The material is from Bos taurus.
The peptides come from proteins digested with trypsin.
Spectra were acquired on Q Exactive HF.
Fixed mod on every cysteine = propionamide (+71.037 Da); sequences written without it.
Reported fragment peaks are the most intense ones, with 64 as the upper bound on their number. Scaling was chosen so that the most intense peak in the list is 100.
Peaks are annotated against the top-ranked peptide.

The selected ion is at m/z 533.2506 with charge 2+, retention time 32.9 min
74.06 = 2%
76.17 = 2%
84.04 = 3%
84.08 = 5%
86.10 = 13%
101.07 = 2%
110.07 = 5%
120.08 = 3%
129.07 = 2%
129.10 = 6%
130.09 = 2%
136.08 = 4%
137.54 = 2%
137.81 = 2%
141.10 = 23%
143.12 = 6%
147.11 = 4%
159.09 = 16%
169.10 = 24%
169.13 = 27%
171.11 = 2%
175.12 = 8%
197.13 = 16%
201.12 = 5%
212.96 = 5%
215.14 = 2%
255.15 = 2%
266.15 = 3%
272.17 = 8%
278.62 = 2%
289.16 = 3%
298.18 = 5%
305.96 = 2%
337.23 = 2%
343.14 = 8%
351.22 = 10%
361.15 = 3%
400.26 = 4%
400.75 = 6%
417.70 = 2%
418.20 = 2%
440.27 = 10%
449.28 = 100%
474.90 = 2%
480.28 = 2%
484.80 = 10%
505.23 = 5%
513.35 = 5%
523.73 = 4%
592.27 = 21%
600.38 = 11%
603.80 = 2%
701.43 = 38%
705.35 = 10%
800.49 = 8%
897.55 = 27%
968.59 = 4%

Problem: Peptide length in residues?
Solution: Peptide length = 10 residues.

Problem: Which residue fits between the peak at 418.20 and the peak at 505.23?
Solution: Spacing 87.03 -> serine (S), residue mass 87.03.

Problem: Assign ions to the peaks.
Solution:
84.04	imm. E-H2O
86.10	imm. L/I
159.09	imm. W
175.12	y1
289.16	y3
343.14	b3-H2O
361.15	b3
418.20	y4
505.23	y5
592.27	y6
705.35	y7

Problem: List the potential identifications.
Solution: SSWLSSEGGR (99%)

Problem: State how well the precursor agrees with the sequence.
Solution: Calculation gives m/z 533.2516, hence an error of -1.9 ppm.

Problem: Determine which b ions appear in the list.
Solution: b3.

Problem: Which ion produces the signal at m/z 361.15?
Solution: The signal at m/z 361.15 is annotated b3: the first 3 residues (SSW), charge 1+.

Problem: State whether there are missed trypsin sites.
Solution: It has none.